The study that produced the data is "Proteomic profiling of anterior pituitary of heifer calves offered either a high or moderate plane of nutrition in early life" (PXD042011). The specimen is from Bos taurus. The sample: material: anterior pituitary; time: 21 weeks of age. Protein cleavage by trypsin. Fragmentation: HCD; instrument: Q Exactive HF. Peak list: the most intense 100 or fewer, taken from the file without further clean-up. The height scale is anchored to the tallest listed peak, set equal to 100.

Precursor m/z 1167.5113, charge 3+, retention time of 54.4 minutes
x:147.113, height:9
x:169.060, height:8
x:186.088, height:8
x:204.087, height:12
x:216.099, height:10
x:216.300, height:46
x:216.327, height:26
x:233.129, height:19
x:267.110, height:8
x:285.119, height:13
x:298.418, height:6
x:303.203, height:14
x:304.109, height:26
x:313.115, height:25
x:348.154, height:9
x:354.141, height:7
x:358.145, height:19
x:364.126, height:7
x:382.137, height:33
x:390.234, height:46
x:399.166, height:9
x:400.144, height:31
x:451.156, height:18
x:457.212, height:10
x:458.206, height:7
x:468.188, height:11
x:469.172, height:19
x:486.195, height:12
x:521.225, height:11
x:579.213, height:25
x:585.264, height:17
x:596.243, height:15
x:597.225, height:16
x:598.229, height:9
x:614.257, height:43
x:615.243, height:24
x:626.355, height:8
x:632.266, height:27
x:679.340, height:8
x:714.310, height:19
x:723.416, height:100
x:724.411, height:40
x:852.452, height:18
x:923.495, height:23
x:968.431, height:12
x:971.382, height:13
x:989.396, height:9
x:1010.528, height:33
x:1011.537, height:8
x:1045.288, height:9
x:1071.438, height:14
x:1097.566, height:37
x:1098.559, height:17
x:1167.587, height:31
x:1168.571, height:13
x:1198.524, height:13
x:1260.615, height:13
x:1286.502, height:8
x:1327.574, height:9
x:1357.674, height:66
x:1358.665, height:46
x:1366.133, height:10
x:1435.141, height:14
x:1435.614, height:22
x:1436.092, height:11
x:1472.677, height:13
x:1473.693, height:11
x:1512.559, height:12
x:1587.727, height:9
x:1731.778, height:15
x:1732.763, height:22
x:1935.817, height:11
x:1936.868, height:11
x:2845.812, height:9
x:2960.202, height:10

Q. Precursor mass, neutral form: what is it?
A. 3499.512 Da, i.e. (m/z − 1.00728) × 3.

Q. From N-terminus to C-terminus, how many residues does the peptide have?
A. 34 amino acid residues.

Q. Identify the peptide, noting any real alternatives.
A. {"QGSGSSQPMEVQEGYGFGSDDPYSSAEPHVSGVK": "99%"}

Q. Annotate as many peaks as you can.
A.
147.113 → y1
303.203 → y3
390.234 → y4
626.355 → y6
723.416 → y7
852.452 → y8
923.495 → y9
1010.528 → y10
1097.566 → y11
1260.615 → y12
1357.674 → y13
679.340 → y13(2+)
1587.727 → y15
1731.778 → y17
968.431 → y19(2+)
1435.141 → y27(2+)
186.088 → b2
632.266 → b7
989.396 → b10
169.060 → b2-NH3
313.115 → b4-NH3
399.166 → b5-H2O
400.144 → b5-NH3
486.195 → b6-H2O
614.257 → b7-H2O
615.243 → b7-NH3
971.382 → b10-H2O
1071.438 → b11-NH3
1198.524 → b12-H2O
1327.574 → b13-H2O
216.099 → internal SQ
348.154 → internal PYS
358.145 → internal PME
457.212 → internal PMEV
714.310 → internal PMEVQE
1011.537 → y10 isotope

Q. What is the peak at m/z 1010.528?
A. The peak at m/z 1010.528 comes from y10, that is, the last 10 residues (SAEPHVSGVK), charge 1+.

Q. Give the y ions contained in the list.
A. y1, y3, y4, y6, y7, y8, y9, y10, y11, y12, y13, y15, y17, y19 and y27.

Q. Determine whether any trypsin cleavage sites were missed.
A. The peptide contains none.

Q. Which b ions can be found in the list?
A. b2, b7 and b10.